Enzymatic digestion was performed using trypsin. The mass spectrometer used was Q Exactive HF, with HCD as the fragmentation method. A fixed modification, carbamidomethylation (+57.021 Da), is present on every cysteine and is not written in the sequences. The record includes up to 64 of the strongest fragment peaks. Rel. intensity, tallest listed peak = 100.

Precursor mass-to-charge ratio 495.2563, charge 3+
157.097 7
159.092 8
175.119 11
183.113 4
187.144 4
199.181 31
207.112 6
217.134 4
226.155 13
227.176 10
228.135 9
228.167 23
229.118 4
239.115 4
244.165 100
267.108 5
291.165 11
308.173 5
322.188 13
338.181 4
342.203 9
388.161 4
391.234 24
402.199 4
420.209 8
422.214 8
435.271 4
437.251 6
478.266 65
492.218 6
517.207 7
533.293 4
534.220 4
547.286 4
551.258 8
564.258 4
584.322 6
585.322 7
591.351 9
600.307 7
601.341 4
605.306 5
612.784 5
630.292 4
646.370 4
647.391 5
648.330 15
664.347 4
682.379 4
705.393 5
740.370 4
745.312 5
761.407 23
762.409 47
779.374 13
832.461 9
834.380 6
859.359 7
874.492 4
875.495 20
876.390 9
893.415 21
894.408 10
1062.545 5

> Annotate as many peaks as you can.
y2+ at 244.165 | y3+ at 391.234 | y4+ at 478.266 | y5+ at 591.351 | y6+ at 705.393 | y9+ at 1062.545 | y10++ at 600.307 | b4+ at 422.214 | b5+ at 551.258 | b6+ at 664.347 | b7+ at 779.374 | b8+ at 893.415 | y2-H2O+ at 226.155 | y7-NH3++ at 402.199 | y11-NH3++ at 648.330 | b8-NH3+ at 876.390 | int. NI at 228.135 | int. LD at 229.118 | int. HE-CO at 239.115 | int. HE at 267.108 | int. GIH at 308.173

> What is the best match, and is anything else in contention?
NGIHELDNISFPK (0.99)
Likely co-fragmented peptide: ILDLIESGK (2+, m/z 494.29): b2+ at 227.176 | y3+ at 291.165 | b3+ at 342.203 | y4+ at 420.209 | y5+ at 533.293 | y7+ at 761.407 | y8+ at 874.492